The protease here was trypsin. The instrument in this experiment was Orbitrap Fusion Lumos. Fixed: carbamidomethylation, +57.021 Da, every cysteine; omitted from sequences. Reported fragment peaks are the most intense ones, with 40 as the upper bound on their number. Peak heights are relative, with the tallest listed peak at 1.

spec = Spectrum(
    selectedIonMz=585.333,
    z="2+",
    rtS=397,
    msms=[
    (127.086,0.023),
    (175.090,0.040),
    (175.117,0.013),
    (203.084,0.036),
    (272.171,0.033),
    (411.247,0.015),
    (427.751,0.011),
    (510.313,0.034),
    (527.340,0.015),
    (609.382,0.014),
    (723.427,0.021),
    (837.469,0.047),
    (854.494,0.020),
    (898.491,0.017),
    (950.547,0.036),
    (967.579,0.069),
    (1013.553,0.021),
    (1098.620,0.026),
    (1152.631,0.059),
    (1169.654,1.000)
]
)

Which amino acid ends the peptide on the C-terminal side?
R, arginine.

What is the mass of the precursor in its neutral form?
First m/z − 1.00728, then × 2: 1168.651 Da.

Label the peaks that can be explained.
175.117 (y1), 272.171 (y2), 527.340 (y4), 854.494 (y7), 427.751 (y7^2), 967.579 (y8), 1098.620 (y9), 203.084 (b2), 898.491 (b8), 411.247 (y3-NH3), 510.313 (y4-NH3), 609.382 (y5-NH3), 723.427 (y6-NH3), 837.469 (y7-NH3), 950.547 (y8-NH3), 175.090 (a2), 1169.654 (prec)

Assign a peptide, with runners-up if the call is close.
AMLNNVVRPR, 0.99

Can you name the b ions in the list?
b2 and b8.